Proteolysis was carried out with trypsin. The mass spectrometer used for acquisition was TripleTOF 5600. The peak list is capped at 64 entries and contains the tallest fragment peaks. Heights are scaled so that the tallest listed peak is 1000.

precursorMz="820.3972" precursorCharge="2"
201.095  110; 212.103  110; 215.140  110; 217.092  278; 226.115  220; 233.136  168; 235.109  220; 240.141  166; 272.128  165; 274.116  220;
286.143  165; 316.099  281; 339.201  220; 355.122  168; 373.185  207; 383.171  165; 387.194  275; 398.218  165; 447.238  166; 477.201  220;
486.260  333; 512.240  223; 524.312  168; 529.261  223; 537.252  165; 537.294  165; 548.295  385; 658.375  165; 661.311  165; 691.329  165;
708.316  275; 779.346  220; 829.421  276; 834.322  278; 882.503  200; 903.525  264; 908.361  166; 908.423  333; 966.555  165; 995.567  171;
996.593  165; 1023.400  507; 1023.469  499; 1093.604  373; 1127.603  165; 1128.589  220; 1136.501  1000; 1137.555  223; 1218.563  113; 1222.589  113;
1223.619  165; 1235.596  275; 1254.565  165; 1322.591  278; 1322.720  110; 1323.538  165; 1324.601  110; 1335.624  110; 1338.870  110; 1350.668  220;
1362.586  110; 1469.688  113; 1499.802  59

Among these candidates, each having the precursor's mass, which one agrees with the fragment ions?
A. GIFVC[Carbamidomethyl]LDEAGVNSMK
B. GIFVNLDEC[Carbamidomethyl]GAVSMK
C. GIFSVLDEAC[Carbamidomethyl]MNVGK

The answer is C, GIFSVLDEAC[Carbamidomethyl]MNVGK. Series b and y, matched ions: 2 for A, 2 for B and 7 for C.

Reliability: firm, 99%
Explained peaks: 548.295: y5; 708.316: y6; 779.346: y7; 1136.501: y10; 1235.596: y11; 1322.591: y12; 1469.688: y13; 1218.563: y11-17